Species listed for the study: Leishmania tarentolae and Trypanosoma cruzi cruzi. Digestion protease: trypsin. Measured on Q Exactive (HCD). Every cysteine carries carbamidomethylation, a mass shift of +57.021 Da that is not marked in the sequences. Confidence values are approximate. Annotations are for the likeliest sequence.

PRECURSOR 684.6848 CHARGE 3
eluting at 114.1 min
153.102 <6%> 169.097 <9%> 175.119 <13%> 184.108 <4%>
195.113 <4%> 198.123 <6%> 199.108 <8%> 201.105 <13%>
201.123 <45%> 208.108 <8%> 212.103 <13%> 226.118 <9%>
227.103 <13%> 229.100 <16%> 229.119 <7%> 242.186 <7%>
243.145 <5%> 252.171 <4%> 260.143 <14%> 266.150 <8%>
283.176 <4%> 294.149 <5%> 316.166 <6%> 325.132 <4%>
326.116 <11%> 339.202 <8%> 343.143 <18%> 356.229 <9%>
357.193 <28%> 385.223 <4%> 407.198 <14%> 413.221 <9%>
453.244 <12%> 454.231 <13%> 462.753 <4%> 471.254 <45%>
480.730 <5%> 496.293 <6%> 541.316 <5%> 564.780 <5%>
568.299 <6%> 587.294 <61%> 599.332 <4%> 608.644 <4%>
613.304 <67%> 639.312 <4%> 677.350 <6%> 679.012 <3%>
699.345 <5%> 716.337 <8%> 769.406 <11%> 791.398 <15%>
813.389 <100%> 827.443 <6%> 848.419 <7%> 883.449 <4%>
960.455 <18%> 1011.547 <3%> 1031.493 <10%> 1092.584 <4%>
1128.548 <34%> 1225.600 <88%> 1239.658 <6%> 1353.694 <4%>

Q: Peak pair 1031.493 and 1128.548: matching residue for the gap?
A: Difference 97.055, in line with proline (P) (residue mass 97.053).

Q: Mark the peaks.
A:
- 175.119: y1
- 587.294: y4
- 294.149: y4(2+)
- 716.337: y5
- 813.389: y6
- 407.198: y6(2+)
- 960.455: y7
- 480.730: y7(2+)
- 1031.493: y8
- 1128.548: y9
- 564.780: y9(2+)
- 1225.600: y10
- 613.304: y10(2+)
- 1353.694: y11
- 677.350: y11(2+)
- 791.398: y13(2+)
- 848.419: y14(2+)
- 608.644: y15(3+)
- 229.119: b2
- 471.254: b4
- 699.345: b6
- 827.443: b7
- 462.753: b8(2+)
- 1092.584: b10
- 1239.658: b11
- 339.202: b3-H2O
- 453.244: b4-H2O
- 454.231: b4-NH3
- 201.123: a2
- 679.012: p-NH3(3+)
- 169.097: PA internal
- 184.108: NP-CO internal
- 195.113: PP internal
- 199.108: PE-CO internal
- 201.105: PM-CO internal
- 212.103: NP internal
- 227.103: PE internal
- 229.100: PM internal
- 242.186: LK internal
- 243.145: KN internal
- 260.143: MK internal
- 266.150: PPA internal
- 316.166: PAF internal
- 343.143: NPM internal
- 356.229: LKN internal
- 357.193: PMK internal
- 413.221: PPAF internal
- 639.312: PPAFPE internal

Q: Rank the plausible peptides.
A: DLKNPMKPPAFPEPWER
Probability: 0.99
Alternative assignments: none in contention